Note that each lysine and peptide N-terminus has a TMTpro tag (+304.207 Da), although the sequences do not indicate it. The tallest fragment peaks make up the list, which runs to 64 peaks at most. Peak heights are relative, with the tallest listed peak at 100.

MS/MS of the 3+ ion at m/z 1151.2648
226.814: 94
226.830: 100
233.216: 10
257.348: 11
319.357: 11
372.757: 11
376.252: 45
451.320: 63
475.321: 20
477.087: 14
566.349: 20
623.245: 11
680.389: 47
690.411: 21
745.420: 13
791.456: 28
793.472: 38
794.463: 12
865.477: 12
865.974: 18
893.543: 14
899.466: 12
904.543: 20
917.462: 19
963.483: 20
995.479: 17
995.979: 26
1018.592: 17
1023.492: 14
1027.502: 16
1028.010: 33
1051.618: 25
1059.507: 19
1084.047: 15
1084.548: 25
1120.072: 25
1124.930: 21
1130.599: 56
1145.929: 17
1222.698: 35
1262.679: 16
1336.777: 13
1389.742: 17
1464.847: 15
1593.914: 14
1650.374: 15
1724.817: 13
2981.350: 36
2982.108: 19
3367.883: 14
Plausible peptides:
- AVNTTLNGGEQWM(ox)HEGAIATGTVINDK | 0.99
Mods: oxidation on M13
Precursor error: +0.8 ppm
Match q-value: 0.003
Observed mass: 3450.773 Da
Peak annotations: 451.320: y(1) +K | 566.349: y(2) +D | 680.389: y(3) +N | 793.472: y(4) +I | 1222.698: y(9) | 865.477: y(14)(2+) | 376.252: b(1) +A | 475.321: b(2) +V | 690.411: b(4) +NT | 791.456: b(5) +T | 904.543: b(6) +L | 1018.592: b(7) +N | 1389.742: b(11) | 1023.492: b(16)(2+) | 865.974: y(14)(2+) iso1

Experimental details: Proteins were proteolysed with trypsin. Instrument of acquisition: Orbitrap Fusion Lumos.